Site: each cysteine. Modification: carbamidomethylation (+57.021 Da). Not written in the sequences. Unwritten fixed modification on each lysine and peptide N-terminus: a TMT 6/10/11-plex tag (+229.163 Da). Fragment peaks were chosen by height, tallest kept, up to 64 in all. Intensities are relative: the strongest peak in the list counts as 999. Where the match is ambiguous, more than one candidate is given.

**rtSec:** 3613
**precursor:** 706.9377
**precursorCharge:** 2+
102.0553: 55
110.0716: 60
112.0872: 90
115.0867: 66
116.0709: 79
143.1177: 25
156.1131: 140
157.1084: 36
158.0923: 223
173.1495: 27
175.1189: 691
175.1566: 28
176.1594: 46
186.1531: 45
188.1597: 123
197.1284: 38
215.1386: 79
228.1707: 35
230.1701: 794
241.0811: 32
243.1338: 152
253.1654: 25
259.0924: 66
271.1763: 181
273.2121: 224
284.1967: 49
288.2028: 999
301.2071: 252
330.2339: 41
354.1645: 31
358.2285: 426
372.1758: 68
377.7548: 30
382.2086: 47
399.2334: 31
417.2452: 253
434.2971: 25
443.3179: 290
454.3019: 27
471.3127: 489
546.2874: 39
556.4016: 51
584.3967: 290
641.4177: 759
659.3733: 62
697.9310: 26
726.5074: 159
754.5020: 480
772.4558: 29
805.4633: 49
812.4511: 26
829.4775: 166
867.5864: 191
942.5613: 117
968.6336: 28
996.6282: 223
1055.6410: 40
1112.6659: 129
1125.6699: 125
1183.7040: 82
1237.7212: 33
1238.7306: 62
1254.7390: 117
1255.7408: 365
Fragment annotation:
- imm(E), 102.0553
- imm(R-NH3), 112.0872
- y1-H2O, 157.1084
- y1-NH3, 158.0923
- y1, 175.1189
- internal LE-CO, 215.1386
- tag ion, 230.1701
- internal EE-H2O, 241.0811
- internal LE, 243.1338
- internal EE, 259.0924
- y2-NH3, 271.1763
- a1, 273.2121
- internal GLL, 284.1967
- y2, 288.2028
- b1, 301.2071
- a2, 330.2339
- internal LEE-H2O, 354.1645
- b2, 358.2285
- internal LEE, 372.1758
- y3-H2O, 399.2334
- y3, 417.2452
- a3, 443.3179
- b3, 471.3127
- y4, 546.2874
- a4, 556.4016
- b4, 584.3967
- b5, 641.4177
- y5, 659.3733
- p-H2O^2+, 697.9310
- a6, 726.5074
- b6, 754.5020
- y6, 772.4558
- y7-NH3, 812.4511
- y7, 829.4775
- b7, 867.5864
- y8, 942.5613
- a8, 968.6336
- b8, 996.6282
- y9, 1055.6410
- y10, 1112.6659
- b9, 1125.6699
Sequence: AGLLGILEELR
Probability correct: 99%
Modified residues: only the fixed ones
Chemical formula: C61[13C]4H114N15[15N]O18
Precursor mass error: +0.5 ppm
Intensity explained: 84%
Source protein: Myosin-7B (Myh7b, A2AQP0)
Taxon: Mus musculus
Order taken from the database: none

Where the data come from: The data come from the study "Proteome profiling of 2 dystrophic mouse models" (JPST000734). Source organism: Mus musculus. Sample conditions: strain: C57BL/6 background; material: tibialis anterior muscle; health: mixed: healthy and Duchenne muscular dystrophy models; multiplexed genotypes: wild type, mdx, mdx52 (3 mice each); fraction: IEF fraction 50. Digestion: trypsin. The peptide ions were fragmented by HCD; the mass spectrometer was Q Exactive.